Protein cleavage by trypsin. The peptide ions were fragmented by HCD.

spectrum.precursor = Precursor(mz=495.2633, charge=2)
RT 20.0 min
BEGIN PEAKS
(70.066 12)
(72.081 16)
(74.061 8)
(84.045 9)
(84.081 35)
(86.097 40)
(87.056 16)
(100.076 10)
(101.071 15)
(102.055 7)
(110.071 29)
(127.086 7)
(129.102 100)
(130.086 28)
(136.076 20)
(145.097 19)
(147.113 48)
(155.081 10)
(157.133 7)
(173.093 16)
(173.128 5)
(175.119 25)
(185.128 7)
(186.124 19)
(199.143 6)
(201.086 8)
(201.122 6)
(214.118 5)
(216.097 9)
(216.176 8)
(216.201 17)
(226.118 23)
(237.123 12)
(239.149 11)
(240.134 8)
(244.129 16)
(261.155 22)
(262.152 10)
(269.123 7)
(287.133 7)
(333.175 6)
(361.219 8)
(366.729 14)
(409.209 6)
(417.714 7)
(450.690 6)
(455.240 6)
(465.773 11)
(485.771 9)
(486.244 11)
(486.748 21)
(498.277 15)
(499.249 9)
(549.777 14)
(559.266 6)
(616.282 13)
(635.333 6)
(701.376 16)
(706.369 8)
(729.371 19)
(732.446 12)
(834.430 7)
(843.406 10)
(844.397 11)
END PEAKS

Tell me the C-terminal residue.
Lysine, written K.

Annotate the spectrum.
147.113 (y1 +K), 261.155 (y2 +N), 559.266 (b4), 616.282 (b5 +G), 729.371 (b6 +I), 843.406 (b7 +N), 129.102 (y1-18), 130.086 (y1-17), 244.129 (y2-17), 701.376 (a6), 486.748 (p-17^2+), 84.045 (imm(E-18)), 84.081 (imm(K-17)), 86.097 (imm(L/I)), 87.056 (imm(N)), 102.055 (imm(E))

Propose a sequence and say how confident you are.
RIC(cam)EGINK
How sure: 98%
Competing matches: none

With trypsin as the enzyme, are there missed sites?
Yes: after R1 (1 in all).

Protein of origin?
Tumor necrosis factor alpha-induced protein 8-like protein 3 (Tnfaip8l3, Q3TBL6), residues 190 to 197.

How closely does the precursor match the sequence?
The m/z calculates to 495.2635, so the error is -0.4 ppm.